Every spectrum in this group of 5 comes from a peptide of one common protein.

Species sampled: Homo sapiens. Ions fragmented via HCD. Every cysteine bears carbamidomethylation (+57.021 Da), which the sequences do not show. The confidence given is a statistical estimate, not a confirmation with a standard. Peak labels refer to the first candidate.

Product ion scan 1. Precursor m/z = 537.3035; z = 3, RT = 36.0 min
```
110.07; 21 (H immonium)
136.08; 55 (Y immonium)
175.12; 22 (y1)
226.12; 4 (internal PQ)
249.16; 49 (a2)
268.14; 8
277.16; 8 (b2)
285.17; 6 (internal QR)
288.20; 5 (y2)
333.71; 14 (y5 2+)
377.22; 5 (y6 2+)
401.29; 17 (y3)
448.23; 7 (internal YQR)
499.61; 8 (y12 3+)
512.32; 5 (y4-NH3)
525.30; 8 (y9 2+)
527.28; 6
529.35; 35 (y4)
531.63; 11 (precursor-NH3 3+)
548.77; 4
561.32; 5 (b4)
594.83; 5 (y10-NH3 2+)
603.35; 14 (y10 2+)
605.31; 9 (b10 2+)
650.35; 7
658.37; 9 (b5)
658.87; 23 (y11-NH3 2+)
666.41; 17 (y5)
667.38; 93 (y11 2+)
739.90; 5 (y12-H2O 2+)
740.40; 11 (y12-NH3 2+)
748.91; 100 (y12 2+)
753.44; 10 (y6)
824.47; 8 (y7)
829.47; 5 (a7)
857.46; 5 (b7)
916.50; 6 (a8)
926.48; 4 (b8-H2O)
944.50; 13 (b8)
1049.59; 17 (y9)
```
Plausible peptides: {"LYQRPQASHQLLR": "99%"}

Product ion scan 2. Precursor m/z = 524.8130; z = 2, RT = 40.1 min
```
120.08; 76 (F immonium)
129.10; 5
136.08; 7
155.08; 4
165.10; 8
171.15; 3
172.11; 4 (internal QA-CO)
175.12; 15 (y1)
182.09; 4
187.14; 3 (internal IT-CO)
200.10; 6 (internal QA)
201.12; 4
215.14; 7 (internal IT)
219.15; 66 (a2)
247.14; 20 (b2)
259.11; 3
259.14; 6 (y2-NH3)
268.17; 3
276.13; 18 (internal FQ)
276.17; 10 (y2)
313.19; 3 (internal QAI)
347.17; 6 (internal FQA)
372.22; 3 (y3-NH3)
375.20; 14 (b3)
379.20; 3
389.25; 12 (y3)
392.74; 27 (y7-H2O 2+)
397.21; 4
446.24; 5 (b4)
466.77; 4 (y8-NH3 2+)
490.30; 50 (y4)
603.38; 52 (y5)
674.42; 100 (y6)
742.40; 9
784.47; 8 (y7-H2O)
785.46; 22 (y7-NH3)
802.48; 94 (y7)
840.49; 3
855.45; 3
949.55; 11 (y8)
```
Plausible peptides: {"VFQAITLTR": "99%"}

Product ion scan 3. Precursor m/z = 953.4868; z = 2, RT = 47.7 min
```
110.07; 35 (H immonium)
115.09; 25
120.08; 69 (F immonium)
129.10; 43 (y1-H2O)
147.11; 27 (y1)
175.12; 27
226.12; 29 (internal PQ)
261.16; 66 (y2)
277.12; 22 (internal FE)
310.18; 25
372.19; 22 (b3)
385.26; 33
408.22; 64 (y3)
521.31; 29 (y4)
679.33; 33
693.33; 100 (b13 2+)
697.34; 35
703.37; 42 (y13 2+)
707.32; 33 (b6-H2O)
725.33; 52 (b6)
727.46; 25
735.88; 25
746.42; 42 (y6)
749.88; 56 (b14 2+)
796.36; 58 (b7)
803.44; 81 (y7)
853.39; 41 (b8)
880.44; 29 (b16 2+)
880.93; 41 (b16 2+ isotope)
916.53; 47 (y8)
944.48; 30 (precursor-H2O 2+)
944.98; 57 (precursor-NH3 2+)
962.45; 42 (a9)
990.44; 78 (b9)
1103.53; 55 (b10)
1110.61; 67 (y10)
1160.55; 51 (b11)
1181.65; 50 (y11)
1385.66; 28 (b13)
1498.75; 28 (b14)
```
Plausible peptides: {"(pyro)-QLFESHAGHLGPQLFNK": "99%"}

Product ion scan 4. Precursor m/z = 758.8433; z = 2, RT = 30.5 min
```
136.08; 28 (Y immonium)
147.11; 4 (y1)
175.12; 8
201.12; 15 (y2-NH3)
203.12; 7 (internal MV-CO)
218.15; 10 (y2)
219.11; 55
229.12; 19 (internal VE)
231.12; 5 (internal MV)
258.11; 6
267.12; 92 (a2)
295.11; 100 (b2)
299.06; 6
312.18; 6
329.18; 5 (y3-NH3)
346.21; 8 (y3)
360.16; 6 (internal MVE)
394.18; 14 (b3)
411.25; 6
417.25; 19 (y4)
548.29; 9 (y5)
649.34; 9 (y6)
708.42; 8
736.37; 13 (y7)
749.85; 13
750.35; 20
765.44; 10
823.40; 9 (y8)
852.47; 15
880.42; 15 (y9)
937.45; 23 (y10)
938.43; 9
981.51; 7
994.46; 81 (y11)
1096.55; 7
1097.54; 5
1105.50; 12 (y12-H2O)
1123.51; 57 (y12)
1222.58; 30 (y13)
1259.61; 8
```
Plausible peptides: {"YMVEGGGSSTMAQAK": "99%"}

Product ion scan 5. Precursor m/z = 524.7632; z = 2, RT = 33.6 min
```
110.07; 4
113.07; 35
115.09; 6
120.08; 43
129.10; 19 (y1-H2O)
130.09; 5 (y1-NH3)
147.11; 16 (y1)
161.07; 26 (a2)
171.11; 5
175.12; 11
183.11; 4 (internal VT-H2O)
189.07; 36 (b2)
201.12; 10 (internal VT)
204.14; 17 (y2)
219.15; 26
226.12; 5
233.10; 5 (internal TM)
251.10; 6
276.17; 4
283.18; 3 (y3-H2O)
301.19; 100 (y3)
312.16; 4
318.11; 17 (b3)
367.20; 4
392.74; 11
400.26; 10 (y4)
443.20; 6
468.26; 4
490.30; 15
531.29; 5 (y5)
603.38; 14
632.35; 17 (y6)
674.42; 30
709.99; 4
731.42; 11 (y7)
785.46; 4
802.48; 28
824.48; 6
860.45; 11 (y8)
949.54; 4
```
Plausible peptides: {"GMEVTMVPGK": "99%"}

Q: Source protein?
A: Uroporphyrinogen decarboxylase (UROD, P06132).

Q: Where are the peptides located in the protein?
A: GMEVTMVPGK (95-104), VFQAITLTR (134-142), YMVEGGGSSTMAQAK (164-178), LYQRPQASHQLLR (181-193), QLFESHAGHLGPQLFNK (215-231).

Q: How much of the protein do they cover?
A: That is 64 of 367 residues, so 17%.